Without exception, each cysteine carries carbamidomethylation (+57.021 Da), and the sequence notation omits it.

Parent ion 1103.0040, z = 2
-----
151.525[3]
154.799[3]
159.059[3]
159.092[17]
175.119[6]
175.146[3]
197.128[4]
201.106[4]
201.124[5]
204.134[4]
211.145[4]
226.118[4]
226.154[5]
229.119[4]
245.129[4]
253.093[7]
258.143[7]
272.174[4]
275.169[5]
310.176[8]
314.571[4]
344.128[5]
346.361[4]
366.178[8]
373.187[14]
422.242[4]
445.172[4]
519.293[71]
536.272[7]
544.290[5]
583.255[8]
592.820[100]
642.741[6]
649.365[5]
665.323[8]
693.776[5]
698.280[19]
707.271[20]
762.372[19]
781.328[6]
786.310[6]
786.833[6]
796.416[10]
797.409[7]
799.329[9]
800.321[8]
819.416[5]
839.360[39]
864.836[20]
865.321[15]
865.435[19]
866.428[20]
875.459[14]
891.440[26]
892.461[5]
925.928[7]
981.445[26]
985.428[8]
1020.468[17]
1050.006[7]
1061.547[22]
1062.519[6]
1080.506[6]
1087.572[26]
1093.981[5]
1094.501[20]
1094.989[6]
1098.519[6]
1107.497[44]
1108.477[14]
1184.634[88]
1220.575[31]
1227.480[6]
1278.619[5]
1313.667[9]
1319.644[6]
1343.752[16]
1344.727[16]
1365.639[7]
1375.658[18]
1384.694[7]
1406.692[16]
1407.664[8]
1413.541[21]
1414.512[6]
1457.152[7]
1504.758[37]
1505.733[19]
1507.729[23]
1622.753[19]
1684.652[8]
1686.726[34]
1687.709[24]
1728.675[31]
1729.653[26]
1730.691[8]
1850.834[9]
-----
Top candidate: (pyro)-QDKPMDTSVLSEEGGEPFQK
Probability: 99%
Modifications: cyclisation to pyroglutamate on the N-terminus; Calculated mass: 2203.9943 Da; Precursor mass error: -0.4 ppm; Matched intensity: 33%; Bonds covered: 12 of 19; Source protein: TP53-binding protein 1 (TP53BP1, Q12888); Observed mass: 2203.993 Da; Stretches of unproven order: Q1-K3, P4-M5, G14-E16, Q19-K20
Interpreted peaks: {"y2": 275.169, "y3": 422.242, "y4": 519.293, "y7": 762.372, "y9": 1020.468, "y10": 1107.497, "y11": 1220.575, "y12": 1319.644, "y13": 1406.692, "y14": 1507.729, "y15": 1622.753, "y17": 1850.834, "y17^2": 925.928, "b5": 583.255, "b6": 698.280, "b7": 799.329, "b9": 985.428, "b10": 1098.519, "b16": 1686.726, "y2-NH3": 258.143, "y18-NH3^2": 981.445, "b7-H2O": 781.328, "b10-H2O": 1080.506, "precursor-H2O^2": 1093.981, "precursor-NH3^2": 1094.501, "int(PMD)": 344.128, "int(PFQ)": 373.187, "int(PMDT)": 445.172}

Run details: This one is from Homo sapiens. The technique used to fragment the peptides was HCD.